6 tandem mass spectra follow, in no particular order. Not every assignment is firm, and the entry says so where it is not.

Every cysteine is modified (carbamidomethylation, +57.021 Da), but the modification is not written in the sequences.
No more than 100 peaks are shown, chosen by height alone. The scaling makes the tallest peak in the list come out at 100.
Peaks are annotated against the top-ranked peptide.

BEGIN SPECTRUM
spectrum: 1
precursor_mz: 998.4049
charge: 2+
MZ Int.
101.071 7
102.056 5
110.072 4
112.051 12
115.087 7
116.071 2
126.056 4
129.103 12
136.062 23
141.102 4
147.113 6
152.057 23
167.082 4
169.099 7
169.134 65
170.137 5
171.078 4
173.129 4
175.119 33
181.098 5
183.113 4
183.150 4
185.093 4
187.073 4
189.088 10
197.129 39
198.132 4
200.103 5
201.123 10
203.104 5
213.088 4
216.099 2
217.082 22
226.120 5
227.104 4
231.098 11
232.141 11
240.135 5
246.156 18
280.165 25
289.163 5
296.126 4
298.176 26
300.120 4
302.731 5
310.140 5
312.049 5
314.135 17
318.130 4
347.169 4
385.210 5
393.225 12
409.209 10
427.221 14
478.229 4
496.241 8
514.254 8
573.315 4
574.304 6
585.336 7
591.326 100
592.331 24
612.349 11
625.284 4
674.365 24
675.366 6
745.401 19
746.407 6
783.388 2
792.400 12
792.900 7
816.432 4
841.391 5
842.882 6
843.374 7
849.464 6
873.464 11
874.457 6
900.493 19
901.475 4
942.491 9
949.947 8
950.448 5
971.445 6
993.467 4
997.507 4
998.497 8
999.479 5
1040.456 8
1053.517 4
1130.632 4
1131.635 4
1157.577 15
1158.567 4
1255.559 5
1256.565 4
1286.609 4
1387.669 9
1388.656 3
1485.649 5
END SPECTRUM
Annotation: 175.119 y1+ +R, 246.156 y2+ +A, 393.225 y3+ +F, 591.326 y5+ +PT, 843.374 y7+ +AT[Phospho], 971.445 y9+ +GA, 217.082 b2+ +SE, 314.135 b3+ +P, 514.254 b5+ +VT, 573.315 y5-H2O+, 574.304 y5-NH3+, 674.365 y6-H3PO4+, 745.401 y7-H3PO4+, 816.432 y8-H3PO4+, 873.464 y9-H3PO4+, 1040.456 y10-H2O+, 1255.559 y12-H3PO4+, 1485.649 y14-H3PO4+, 841.391 y16-H3PO4++, 296.126 b3-H2O+, 496.241 b5-H2O+, 625.284 b6-H2O+, 189.088 a2+, 200.103 int. GAA, 216.099 int. SGA, 280.165 int. PVT-H2O, 298.176 int. PVT, 427.221 int. EPVT, 101.071 immonium Q, 102.056 immonium E, 592.331 y5+ M+1, 675.366 y6-H3PO4+ M+1, 746.407 y7-H3PO4+ M+1, 874.457 y9-H3PO4+ M+1, 1256.565 y12-H3PO4+ M+1
Putative peptide: SEPVTES[Phospho]QSGAAT[Phospho]PTFAR (confidence 55%) or SEPVTESQS[Phospho]GAAT[Phospho]PTFAR (confidence 45%)
The site of the modification is ambiguous.

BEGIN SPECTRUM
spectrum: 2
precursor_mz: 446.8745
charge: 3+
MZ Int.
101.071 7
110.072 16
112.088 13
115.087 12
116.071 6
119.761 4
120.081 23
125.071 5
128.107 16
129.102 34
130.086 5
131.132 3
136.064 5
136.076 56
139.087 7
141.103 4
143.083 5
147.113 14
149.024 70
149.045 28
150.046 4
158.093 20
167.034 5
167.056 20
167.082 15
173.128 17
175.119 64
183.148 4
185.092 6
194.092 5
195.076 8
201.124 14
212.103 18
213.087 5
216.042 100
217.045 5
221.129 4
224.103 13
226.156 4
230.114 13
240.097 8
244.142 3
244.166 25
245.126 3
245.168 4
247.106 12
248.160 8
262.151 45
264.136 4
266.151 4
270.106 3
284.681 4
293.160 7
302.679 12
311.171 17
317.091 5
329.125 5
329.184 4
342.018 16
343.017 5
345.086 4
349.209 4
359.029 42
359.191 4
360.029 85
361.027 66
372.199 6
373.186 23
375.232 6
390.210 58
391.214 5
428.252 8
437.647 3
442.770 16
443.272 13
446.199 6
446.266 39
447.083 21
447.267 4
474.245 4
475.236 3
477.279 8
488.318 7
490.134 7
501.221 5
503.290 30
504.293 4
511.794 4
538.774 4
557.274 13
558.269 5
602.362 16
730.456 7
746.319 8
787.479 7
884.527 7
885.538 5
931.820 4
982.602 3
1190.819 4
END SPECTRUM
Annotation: 175.119 y1+ +R, 262.151 y2+ +S, 390.210 y3+ +Q, 503.290 y4+ +I, 746.319 y5+ +Y[Phospho], 230.114 b2+ +QT, 329.184 b3+ +V, 158.093 y1-NH3+, 244.142 y2-H2O+, 245.126 y2-NH3+, 372.199 y3-H2O+, 373.186 y3-NH3+, 212.103 b2-H2O+, 213.087 b2-NH3+, 311.171 b3-H2O+, 101.071 a1+, 112.088 immonium R-NH3, 136.076 immonium Y, 216.042 immonium Y(ph), 217.045 immonium Y(ph) M+1, 391.214 y3+ M+1, 504.293 y4+ M+1
Putative peptide: QTVYTY[Phospho]IQSR (confidence 60%) or QTVYT[Phospho]YIQSR (confidence 40%)
The site of the modification is ambiguous.

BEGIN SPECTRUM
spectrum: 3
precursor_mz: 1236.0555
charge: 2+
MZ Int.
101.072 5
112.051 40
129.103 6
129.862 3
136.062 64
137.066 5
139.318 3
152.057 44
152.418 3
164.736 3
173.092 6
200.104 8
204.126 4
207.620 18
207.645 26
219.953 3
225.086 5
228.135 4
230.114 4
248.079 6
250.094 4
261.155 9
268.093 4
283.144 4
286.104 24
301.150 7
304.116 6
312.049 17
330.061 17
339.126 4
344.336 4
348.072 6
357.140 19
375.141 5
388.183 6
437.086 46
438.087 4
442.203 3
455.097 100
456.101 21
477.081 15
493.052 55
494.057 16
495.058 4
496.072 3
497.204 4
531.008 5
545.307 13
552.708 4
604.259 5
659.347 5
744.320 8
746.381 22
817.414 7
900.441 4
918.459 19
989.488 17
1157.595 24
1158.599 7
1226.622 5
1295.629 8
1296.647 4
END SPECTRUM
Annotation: 261.155 y2+ +NK, 545.307 y5+ +GNL, 659.347 y6+ +N, 746.381 y7+ +S, 817.414 y8+ +A, 918.459 y9+ +T, 1157.595 y12+ +PAA, 304.116 b3+ +DST, 604.259 b6+ +AQT, 129.103 y1-H2O+, 900.441 y9-H2O+, 1226.622 y13-H3PO4+, 286.104 b3-H2O+, 357.140 b4-H2O+, 744.320 b8-H2O+, 283.144 int. TAQ-H2O, 301.150 int. TAQ, 388.183 int. STAQ, 101.072 immonium Q, 1158.599 y12+ M+1
Putative peptide: DSTAQTSAQVASS[Phospho]PAATASNGNLNK (confidence 85%) or DSTAQTSAQVAS[Phospho]SPAATASNGNLNK (confidence 10%)
The site of the modification is ambiguous.
Molecular formula: C95H160N31O44P; Precursor mass error: -0.3 ppm

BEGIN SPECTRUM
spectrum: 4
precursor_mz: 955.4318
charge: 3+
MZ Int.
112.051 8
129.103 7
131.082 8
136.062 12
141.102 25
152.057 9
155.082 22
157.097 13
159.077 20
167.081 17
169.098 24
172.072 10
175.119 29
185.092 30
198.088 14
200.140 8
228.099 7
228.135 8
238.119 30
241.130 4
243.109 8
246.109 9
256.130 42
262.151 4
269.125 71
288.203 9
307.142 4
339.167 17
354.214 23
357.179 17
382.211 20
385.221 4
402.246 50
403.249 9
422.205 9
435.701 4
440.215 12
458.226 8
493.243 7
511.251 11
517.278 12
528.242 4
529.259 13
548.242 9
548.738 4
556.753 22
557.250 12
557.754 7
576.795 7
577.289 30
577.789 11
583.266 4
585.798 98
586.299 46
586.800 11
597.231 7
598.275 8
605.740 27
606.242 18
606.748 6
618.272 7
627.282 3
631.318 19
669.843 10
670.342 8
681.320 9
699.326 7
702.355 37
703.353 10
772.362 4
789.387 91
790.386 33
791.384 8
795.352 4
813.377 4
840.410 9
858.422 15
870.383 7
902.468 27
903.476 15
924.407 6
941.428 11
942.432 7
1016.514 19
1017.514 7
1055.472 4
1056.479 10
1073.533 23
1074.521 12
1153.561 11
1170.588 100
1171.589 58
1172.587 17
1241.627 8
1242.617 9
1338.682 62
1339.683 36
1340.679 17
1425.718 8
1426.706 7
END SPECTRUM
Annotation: 175.119 y1+ +R, 288.203 y2+ +I, 402.246 y3+ +N, 517.278 y4+ +D, 631.318 y5+ +N, 702.355 y6+ +A, 789.387 y7+ +S, 902.468 y8+ +L, 1016.514 y9+ +N, 1073.533 y10+ +G, 1170.588 y11+ +P, 585.798 y11++, 1241.627 y12+ +A, 1338.682 y13+ +P, 669.843 y13++, 1425.718 y14+ +S, 870.383 y27+++, 185.092 b2+ +PS, 256.130 b3+ +A, 357.179 b4+ +T, 458.226 b5+ +T, 529.259 b6+ +A, 385.221 y3-NH3+, 772.362 y7-NH3+, 1153.561 y11-NH3+, 576.795 y11-H2O++, 577.289 y11-NH3++, 167.081 b2-H2O+, 238.119 b3-H2O+, 339.167 b4-H2O+, 440.215 b5-H2O+, 511.251 b6-H2O+, 699.326 b8-H3PO4+, 813.377 b9-H3PO4+, 941.428 b11-H3PO4+, 1055.472 b12-H3PO4+, 157.097 a2+, 228.135 a3+, 131.082 int. SA-CO, 141.102 int. PA-CO, 155.082 int. PG, 159.077 int. SA, 169.098 int. PA, 172.072 int. NG, 228.099 int. SAS-H2O, 243.109 int. NGA, 246.109 int. SAS, 269.125 int. PGN, 382.211 int. PGNL, 403.249 y3+ M+1, 577.789 y11-NH3++ M+1, 586.299 y11++ M+1, 586.800 y11++ M+2, 670.342 y13++ M+1, 703.353 y6+ M+1, 790.386 y7+ M+1, 791.384 y7+ M+2, 903.476 y8+ M+1, 942.432 b11-H3PO4+ M+1, 1017.514 y9+ M+1, 1074.521 y10+ M+1, 1171.589 y11+ M+1, 1172.587 y11+ M+2, 1242.617 y12+ M+1, 1339.683 y13+ M+1, 1340.679 y13+ M+2, 1426.706 y14+ M+1
Putative peptide: PSATTAS[Phospho]TNGANGASASPAPGNLSANDNIR (confidence 65%) or PSATTAST[Phospho]NGANGASASPAPGNLSANDNIR (confidence 35%)
The site of the modification is ambiguous.

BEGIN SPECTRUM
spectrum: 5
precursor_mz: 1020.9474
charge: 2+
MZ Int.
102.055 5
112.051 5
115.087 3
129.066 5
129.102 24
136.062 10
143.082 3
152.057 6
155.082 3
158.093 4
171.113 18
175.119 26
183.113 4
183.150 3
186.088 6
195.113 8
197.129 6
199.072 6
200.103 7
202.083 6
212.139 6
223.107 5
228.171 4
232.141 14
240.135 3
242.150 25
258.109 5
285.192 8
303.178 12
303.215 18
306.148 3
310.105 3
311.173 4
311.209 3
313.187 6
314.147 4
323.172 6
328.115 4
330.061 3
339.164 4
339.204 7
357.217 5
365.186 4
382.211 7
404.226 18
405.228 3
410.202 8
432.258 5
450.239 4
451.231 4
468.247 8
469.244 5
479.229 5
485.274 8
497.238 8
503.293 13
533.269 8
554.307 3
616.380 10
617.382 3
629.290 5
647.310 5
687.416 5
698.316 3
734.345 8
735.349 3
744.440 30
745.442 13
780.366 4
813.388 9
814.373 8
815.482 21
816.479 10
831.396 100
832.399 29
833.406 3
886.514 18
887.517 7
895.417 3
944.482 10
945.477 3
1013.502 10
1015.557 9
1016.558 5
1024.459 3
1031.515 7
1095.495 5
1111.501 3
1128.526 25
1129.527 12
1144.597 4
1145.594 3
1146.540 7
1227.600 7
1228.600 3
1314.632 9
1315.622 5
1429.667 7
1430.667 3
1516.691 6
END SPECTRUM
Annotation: 175.119 y1+ +R, 232.141 y2+ +G, 303.178 y3+ +A, 404.226 y4+ +T, 533.269 y5+ +E, 647.310 y6+ +N, 734.345 y7+ +S, 831.396 y8+ +P, 944.482 y9+ +L, 171.113 b2+ +LG, 242.150 b3+ +A, 313.187 b4+ +A, 629.290 b7+ +NSD, 158.093 y1-NH3+, 813.388 y8-H2O+, 814.373 y8-NH3+, 1013.502 y10-H3PO4+, 1128.526 y11-H3PO4+, 1227.600 y12-H3PO4+, 1314.632 y13-H3PO4+, 1429.667 y14-H3PO4+, 1516.691 y15-H3PO4+, 410.202 b5-NH3+, 497.238 b6-NH3+, 698.316 b8-H2O+, 285.192 a4+, 115.087 int. AA-CO, 129.066 int. GA, 143.082 int. AA, 186.088 int. AN, 200.103 int. GAA, 202.083 int. NS, 314.147 int. GAAN, 102.055 immonium E, 405.228 y4+ M+1, 735.349 y7+ M+1, 832.399 y8+ M+1, 833.406 y8+ M+2, 945.477 y9+ M+1, 1129.527 y11-H3PO4+ M+1, 1228.600 y12-H3PO4+ M+1, 1315.622 y13-H3PO4+ M+1, 1430.667 y14-H3PO4+ M+1
Putative peptide: LGAANSDSVDS[Phospho]LPSNETAGR (confidence 65%) or LGAANSDS[Phospho]VDSLPSNETAGR (confidence 35%)
The site of the modification is ambiguous.

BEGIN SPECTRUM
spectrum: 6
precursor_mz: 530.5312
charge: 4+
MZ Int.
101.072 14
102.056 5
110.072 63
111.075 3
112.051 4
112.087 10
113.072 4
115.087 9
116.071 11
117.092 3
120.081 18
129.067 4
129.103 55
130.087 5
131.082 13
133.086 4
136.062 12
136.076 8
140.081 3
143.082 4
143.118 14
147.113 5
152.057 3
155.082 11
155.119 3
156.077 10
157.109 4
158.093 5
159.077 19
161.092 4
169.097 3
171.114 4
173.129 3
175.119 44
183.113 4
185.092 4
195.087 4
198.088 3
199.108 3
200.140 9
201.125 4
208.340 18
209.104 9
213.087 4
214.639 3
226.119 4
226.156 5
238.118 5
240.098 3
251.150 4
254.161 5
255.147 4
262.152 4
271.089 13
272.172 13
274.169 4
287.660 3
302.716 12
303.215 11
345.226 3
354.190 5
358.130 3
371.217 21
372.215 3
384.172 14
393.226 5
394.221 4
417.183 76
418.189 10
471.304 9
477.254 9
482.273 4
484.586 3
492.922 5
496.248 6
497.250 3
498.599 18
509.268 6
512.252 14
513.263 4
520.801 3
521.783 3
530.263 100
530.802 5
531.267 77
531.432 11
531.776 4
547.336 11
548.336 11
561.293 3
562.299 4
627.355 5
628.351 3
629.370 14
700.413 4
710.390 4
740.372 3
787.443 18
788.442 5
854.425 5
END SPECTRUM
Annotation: 175.119 y1+ +R, 272.172 y2+ +P, 471.304 y4+ +AK, 629.370 y6+ +SA, 700.413 y7+ +A, 787.443 y8+ +S, 394.221 y8++, 520.801 y11++ +PGV, 159.077 b2+ +TG, 157.109 y1-H2O+, 158.093 y1-NH3+, 254.161 y2-H2O+, 255.147 y2-NH3+, 131.082 a2+, 112.087 immonium R-NH3, 788.442 y8+ M+1
Putative peptide: TGLGTSRPKT[Phospho]PGVSASAAKPR (confidence 85%) or TGLGTS[Phospho]RPKTPGVSASAAKPR (confidence 5%)
The site of the modification is ambiguous.
Molecular formula: C86H152N29O31P; Precursor mass error: +0.5 ppm

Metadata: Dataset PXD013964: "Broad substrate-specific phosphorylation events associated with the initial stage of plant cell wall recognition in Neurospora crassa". The sample was prepared from Neurospora crassa. Measurements were performed with Q Exactive as the instrument.